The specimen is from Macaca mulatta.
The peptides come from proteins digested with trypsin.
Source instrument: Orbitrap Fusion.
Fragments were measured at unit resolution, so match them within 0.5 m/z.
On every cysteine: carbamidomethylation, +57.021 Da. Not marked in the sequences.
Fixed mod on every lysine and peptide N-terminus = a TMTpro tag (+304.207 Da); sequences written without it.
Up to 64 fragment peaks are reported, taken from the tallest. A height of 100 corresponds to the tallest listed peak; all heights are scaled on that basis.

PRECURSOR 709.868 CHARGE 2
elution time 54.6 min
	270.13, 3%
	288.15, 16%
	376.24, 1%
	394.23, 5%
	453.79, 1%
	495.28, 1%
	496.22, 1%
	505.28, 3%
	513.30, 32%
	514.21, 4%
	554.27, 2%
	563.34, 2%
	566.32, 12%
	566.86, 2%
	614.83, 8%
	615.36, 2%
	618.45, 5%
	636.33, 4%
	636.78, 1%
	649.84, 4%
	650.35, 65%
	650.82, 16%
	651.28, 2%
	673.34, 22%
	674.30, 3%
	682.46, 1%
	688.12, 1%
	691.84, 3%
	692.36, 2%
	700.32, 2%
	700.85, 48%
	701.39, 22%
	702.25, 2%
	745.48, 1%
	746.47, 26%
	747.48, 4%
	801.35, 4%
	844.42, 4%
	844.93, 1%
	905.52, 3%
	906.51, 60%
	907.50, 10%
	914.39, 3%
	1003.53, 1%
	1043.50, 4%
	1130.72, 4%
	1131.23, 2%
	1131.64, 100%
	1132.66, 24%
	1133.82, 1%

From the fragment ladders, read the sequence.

For the precursor at m/z 709.868 in charge state 2+, the neutral mass is 1417.721 Da.

y ions read from the C-terminal end; the starting point is water plus a proton (19.018):
y? 288.15: +269.13 = a mass that would fit L/I + R
y? 513.30: +225.15 = a mass that would fit P + Q
y? 673.34: +160.04 = C(+57.02)
y? 801.35: +128.01 = Q
y? 914.39: +113.04 = L/I
y? 1043.50: +129.11 = E
Last y -> MH+ (whole peptide): 375.23 = A with the terminal +304.21

Starting from a proton (1.007), the b series reads from the N-terminus:
b1 376.24: +375.23 = A with the terminal +304.21
b2 505.28: +129.04 = E
b3 618.45: +113.17 = L/I
b4 746.47: +128.02 = Q
b5 906.51: +160.04 = C(+57.02)
b6 1003.53: +97.02 = P
b7 1131.64: +128.11 = Q
The gap from the last b ion to the whole peptide (MH+, less water) is 269.08, which corresponds to a mass that would fit L/I + R

Combined: AELQCPQ[gap 269.13]. These steps give only the mass of each gap. Each L may be isoleucine.

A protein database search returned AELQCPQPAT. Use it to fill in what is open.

PAT weighs 269.138, for the gap of 269.13.
The peptide's calculated mass is 1417.720 Da.

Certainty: 0.99
Fragment matches:
270.13 → y3-H2O+
288.15 → y3+
376.24 → b1+
495.28 → y5-H2O+
505.28 → b2+
513.30 → y5+
514.21 → y5+ isotope
618.45 → b3+
673.34 → y6+
674.30 → y6+ isotope
700.85 → precursor-H2O++
746.47 → b4+
747.48 → b4+ isotope
801.35 → y7+
906.51 → b5+
907.50 → b5+ isotope
914.39 → y8+
1003.53 → b6+
1043.50 → y9+
1131.64 → b7+
1132.66 → b7+ isotope